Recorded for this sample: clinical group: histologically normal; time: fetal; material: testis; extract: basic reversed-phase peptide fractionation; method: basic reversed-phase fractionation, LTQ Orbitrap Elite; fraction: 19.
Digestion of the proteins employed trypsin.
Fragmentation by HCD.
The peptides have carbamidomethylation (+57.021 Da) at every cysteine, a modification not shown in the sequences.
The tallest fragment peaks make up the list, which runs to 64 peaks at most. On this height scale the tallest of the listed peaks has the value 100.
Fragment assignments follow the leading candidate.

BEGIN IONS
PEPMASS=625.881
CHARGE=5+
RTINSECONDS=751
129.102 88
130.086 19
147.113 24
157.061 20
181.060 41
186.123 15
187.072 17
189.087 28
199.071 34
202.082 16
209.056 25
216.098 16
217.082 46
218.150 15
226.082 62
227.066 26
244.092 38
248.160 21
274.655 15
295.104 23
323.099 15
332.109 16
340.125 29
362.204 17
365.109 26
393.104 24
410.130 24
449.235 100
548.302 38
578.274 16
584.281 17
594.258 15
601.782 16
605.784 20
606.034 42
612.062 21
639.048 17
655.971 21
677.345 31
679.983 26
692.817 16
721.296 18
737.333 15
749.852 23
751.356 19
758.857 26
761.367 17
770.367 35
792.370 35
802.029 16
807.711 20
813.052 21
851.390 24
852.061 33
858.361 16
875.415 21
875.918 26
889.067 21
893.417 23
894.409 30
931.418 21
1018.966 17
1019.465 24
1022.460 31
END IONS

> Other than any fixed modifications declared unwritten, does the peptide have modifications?
No reportable modification.

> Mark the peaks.
| m/z | ion |
|---|---|
| 449.235 | y4 |
| 129.102 | y1-H2O |
| 226.082 | b2-H2O |
| 217.082 | internal-SE |
| 548.302 | y5 |
| 244.092 | b2 |
| 792.370 | y7 |
| 770.367 | y21(3+) |
| 199.071 | internal-SE-H2O |
| 1022.460 | y9 |
| 677.345 | y6 |
| 894.409 | y24(3+) |
| 340.125 | b3-H2O |
| 189.087 | internal-SE-CO |
| 227.066 | b2-NH3 |
| 875.918 | y15(2+)+i |
| 851.390 | y23(3+) |
| 1019.465 | y18(2+)+i |
| 147.113 | y1 |
| 893.417 | y8 |
| 813.052 | y22(3+) |
| 248.160 | y2 |
| 875.415 | y15(2+) |
| 655.971 | y17(3+) |
| 931.418 | y16-NH3(2+) |
| 751.356 | y20(3+) |
| 130.086 | y1-NH3 |
| 761.367 | y13(2+) |
| 362.204 | y3 |
| 1018.966 | y18(2+) |
| 216.098 | a2 |
| 202.082 | internal-NS |
| 332.109 | internal-SED |
| 274.655 | y5(2+) |

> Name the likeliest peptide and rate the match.
ENNSEDQGSKASENNENKKETDEVSNTK
Match probability: 99%